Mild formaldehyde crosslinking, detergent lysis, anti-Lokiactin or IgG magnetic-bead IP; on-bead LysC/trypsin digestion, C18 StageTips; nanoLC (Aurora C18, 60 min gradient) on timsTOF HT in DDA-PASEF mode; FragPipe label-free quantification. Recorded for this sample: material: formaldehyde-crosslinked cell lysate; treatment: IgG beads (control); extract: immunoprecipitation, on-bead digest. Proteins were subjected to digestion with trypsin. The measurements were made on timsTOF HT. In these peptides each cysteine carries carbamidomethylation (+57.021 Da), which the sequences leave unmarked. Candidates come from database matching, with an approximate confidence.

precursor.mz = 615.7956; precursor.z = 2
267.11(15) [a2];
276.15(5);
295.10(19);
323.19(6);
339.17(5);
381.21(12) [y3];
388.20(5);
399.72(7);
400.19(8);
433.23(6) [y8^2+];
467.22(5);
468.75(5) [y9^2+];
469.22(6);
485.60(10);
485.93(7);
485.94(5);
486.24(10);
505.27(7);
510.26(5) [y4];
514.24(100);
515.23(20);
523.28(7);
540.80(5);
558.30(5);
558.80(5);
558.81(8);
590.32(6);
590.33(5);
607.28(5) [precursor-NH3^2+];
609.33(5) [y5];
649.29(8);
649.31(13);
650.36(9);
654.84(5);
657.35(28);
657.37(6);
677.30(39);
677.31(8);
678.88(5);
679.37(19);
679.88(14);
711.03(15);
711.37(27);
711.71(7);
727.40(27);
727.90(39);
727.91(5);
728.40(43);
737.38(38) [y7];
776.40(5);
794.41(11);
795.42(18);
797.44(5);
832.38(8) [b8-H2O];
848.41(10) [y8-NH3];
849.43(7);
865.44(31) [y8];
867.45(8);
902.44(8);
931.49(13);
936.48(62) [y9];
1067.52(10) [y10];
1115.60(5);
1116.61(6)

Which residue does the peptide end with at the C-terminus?
Lysine, i.e. K.

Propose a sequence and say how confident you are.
{"YMAQGAVEYAK": "99%"}

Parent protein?
Fructose-bisphosphate aldolase class 2 (NEF87_000622, A0ABY6HN82), residues 70 to 80.

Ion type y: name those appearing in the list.
y3, y4, y5, y7, y8, y9 and y10.

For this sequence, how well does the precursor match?
The error is +1.3 ppm relative to the theoretical m/z of 615.7948.